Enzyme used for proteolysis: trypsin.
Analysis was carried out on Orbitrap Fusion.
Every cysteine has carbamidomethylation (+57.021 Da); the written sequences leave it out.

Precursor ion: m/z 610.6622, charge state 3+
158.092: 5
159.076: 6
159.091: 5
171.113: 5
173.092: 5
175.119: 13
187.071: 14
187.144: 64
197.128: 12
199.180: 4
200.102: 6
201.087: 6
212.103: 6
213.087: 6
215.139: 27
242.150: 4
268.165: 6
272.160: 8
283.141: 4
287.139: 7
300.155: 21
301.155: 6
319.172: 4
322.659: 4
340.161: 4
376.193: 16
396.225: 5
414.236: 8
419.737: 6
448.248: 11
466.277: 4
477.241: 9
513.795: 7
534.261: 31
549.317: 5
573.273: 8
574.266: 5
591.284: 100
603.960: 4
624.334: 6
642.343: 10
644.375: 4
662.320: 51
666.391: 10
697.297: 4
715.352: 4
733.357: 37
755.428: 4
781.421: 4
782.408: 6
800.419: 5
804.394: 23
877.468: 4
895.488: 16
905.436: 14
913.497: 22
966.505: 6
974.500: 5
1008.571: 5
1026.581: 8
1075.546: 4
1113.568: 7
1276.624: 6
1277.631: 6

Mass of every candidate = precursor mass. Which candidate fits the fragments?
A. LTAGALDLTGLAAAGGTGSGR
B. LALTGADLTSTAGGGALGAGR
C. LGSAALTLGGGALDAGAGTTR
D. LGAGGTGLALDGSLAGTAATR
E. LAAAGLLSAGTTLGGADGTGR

A fits best. Number of matched b and y ions: 17 for A, 5 for B, 2 for C, 3 for D and 1 for E.

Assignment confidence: 99%
Assignments: y1-NH3 158.092, int TG 159.076, int GL 171.113, int TA 173.092, y1 175.119, a2 187.144, b2-H2O 197.128, int AGA 200.102, b2 215.139, int GAL 242.150, b3-H2O 268.165, y7-H2O++ 287.139, int ALD 300.155, y3 319.172, y8-H2O++ 322.659, y4 376.193, b5-H2O 396.225, b5 414.236, y5 477.241, y6 534.261, y7-H2O 573.273, y7 591.284, b7-H2O 624.334, b7 642.343, y8 662.320, y9-H2O 715.352, y9 733.357, b8 755.428, y10 804.394, b10-H2O 895.488, b10 913.497, y12 974.500, b11-H2O 1008.571, b11 1026.581, y13 1075.546
Another precursor seems to contribute: TLGELLPNQGHYFNADSLYKR (4+, m/z 609.81): b3 272.160, y3 466.277, y5 666.391, y6 781.421, y8 966.505, y9 1113.568, y10 1276.624